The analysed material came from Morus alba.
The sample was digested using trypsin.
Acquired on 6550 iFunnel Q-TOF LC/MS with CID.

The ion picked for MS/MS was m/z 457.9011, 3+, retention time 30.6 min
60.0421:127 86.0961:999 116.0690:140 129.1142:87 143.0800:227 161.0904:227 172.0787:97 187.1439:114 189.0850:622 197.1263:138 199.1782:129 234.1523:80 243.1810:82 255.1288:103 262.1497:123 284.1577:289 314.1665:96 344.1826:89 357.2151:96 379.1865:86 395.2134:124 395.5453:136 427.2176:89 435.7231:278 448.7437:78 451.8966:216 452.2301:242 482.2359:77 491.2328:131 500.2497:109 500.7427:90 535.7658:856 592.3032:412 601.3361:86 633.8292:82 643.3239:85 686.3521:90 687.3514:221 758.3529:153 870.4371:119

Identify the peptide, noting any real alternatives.
STIAELTEQHSR
Confidence: high, 99%

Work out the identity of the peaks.
86.0961 imm L/I; 129.1142 imm R; 161.0904 a2; 189.0850 b2; 255.1288 y4-H2O(2+); 262.1497 y2; 284.1577 b3-H2O; 344.1826 int. ELT; 379.1865 y6(2+); 427.2176 y7-NH3(2+); 435.7231 y7(2+); 451.8966 precursor-H2O(3+); 452.2301 precursor-NH3(3+); 491.2328 y8-H2O(2+); 500.2497 y8(2+); 535.7658 y9(2+); 592.3032 y10(2+); 633.8292 y11-H2O(2+); 870.4371 y7

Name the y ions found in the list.
y2, y6, y7, y8, y9 and y10.